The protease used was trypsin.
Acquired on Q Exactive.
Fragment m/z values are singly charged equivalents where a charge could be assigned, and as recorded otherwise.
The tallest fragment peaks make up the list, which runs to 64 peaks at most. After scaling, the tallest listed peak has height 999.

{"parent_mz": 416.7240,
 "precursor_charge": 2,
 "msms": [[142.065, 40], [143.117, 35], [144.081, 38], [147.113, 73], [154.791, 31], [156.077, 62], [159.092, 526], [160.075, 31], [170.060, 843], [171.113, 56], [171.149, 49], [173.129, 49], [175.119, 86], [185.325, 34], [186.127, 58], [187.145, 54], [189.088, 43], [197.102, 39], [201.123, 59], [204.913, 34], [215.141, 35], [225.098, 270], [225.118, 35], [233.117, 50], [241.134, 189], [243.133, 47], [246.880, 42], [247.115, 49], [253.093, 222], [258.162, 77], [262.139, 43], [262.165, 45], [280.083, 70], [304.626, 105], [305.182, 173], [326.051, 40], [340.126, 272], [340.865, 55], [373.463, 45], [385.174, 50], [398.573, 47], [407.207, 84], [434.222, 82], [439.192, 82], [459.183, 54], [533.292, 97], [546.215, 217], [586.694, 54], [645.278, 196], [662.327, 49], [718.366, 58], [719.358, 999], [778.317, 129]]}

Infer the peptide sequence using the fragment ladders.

Precursor m/z 416.7240 at 2+ works out to 831.433 Da neutral mass.

From the C-terminus, the y series, with water plus one proton (19.018) as its origin:
y1 147.113: +128.095 = K
y3 305.182: +158.069 = a gap, perhaps A + S, or G + T
y4 434.222: +129.040 = E
y5 533.292: +99.070 = V
y6 662.327: +129.035 = E
y7 719.358: +57.031 = G
From: last y ion; to: whole peptide (MH+); difference: 113.08 = L/I

These steps get as far as LGEVE{158.069}K, leaving the gaps open. L stands for leucine or isoleucine, which have the same mass.

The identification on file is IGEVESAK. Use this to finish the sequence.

Gap 158.069 -> SA (158.069)
Peptide mass: 831.434 Da (calculated).

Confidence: 99%
Peak assignments: 143.117 [a2], 147.113 [y1], 171.113 [b2], 201.123 [y2-NH3], 305.182 [y3], 434.222 [y4], 533.292 [y5], 662.327 [y6], 719.358 [y7]